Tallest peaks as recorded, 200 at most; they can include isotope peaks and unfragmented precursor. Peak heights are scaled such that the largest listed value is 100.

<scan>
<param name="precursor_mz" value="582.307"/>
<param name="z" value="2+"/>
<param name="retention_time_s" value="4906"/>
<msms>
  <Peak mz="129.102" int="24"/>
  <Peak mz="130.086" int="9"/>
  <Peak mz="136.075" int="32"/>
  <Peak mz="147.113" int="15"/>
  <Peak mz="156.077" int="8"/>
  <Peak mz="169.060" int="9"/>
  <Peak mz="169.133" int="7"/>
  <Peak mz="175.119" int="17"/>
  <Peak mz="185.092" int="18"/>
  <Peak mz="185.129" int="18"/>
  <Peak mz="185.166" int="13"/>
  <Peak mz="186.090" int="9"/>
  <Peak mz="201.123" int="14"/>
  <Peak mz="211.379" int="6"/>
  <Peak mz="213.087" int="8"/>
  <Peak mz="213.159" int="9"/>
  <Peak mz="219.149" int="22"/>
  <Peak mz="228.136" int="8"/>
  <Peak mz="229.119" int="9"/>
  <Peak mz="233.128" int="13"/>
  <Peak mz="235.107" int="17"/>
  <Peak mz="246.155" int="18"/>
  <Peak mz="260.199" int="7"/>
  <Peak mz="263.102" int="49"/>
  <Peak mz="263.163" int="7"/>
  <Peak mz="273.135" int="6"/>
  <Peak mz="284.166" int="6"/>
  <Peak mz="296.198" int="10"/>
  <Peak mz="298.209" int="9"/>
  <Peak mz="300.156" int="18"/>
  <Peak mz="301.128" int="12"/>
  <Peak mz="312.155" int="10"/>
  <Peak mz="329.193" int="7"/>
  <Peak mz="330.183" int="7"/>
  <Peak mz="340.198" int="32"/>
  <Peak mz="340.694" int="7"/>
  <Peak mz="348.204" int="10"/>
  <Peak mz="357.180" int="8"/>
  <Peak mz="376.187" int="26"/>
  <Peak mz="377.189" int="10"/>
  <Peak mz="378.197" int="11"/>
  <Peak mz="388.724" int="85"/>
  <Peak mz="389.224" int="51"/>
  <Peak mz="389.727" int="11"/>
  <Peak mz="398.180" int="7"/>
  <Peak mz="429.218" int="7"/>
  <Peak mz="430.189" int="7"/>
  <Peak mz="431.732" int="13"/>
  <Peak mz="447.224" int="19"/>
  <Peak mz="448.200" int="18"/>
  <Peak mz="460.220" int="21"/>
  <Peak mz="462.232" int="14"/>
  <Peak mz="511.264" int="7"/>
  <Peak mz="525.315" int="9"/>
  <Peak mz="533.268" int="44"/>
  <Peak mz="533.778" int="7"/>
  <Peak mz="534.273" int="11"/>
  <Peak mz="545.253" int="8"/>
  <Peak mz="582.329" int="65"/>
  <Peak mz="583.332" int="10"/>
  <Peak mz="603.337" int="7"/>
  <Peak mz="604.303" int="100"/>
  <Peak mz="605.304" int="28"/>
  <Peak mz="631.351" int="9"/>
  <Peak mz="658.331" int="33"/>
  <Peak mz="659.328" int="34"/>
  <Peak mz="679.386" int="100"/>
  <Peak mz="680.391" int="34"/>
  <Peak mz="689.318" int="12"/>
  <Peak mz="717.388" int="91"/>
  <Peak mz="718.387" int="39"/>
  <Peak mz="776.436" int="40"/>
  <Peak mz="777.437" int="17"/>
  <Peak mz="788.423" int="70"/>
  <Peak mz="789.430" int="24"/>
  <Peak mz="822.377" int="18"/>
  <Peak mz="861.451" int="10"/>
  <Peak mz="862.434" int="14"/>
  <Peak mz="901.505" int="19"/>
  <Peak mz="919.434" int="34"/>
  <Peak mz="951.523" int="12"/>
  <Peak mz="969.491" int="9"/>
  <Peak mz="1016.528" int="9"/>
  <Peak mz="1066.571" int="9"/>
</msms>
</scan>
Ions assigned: y6 604.303, y7 717.388, y8 788.423, b2 263.102, y5 533.268, y7 13C 718.387, y6 13C 605.304, b3 376.187, y8 13C 789.430, b4 447.224, y9 901.505, y2 246.155, int(DLA) 300.156, y1 175.119, a2 235.107, y4 462.232, y5 13C 534.273, b3 13C 377.189, b6 631.351, y10 1016.528, b4-H2O 429.218
Top hit: FDLALAASEAR
Confidence: very high
Formula: C51H82N14O17 | Theoretical neutral mass: 1162.5982 Da | Intensity explained: 37% | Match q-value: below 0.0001 | Taxon: Cricetulus griseus | Residues the ladder does not order: S8-E9
Probable co-eluting peptide: LPHYFPVDPPGPVGPR, charge 3, m/z 582.30; its peaks: y3 329.193, b3 348.204, b4 511.264, y5 525.315, b5 658.331, y7 679.386, y8 776.436

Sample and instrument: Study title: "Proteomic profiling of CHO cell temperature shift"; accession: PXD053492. Taxonomy: Cricetulus griseus. Recorded for this sample: strain: CHO-K1 (monoclonal antibody producing); material: cells; medium: SFM-II; treatment: 37 °C (no shift). Proteolysis was carried out with trypsin. Acquisition: HCD on Orbitrap Eclipse.